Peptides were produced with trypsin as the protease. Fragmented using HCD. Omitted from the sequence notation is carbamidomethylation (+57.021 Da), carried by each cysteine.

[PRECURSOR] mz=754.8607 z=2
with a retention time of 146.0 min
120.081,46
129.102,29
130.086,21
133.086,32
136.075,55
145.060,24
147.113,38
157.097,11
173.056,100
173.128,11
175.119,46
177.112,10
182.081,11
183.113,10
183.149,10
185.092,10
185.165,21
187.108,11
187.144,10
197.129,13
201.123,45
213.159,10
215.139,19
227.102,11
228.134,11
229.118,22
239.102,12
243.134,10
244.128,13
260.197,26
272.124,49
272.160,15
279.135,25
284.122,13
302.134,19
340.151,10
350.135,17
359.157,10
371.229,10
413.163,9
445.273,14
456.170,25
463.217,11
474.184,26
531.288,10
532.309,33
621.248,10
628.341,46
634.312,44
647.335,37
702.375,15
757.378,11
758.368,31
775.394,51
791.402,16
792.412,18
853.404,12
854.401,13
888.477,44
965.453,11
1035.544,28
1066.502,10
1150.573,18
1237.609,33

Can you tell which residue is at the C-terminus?
It is lysine (K).

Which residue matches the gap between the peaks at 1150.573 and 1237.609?
The separation is 87.036, consistent with serine (S) at residue mass 87.032.

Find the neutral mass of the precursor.
Neutral mass: 1507.707 Da; formula: (m/z − 1.00728) × 2.

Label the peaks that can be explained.
b1 = 173.056; y7 = 775.394; b2 = 272.124; imm. F = 120.081; y8 = 888.477; y1 = 147.113; y6 = 647.335; y5 = 532.309; y11 = 1237.609; y7-17 = 758.368; y1-18 = 129.102; y9 = 1035.544; y2 = 260.197; b4 = 474.184; b4-18 = 456.170; a1 = 145.060; y1-17 = 130.086; internal VSD = 302.134; y10 = 1150.573; internal SDF = 350.135; y4 = 445.273; internal VSD-18 = 284.122; a2 = 244.128; internal SDFI = 463.217; internal VS = 187.108; y7-18 = 757.378; b3 = 359.157; y3-17 = 371.229; b5 = 621.248

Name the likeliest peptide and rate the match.
1. [+43.0058]-EVSDFIQDSGQIK (prob. 99%)

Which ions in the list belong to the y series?
y1, y2, y4, y5, y6, y7, y8, y9, y10 and y11.

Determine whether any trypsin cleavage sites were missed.
Missed cleavages: none.

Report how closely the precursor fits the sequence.
Computed m/z 754.8650, giving -5.7 ppm error.

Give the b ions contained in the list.
b1, b2, b3, b4 and b5.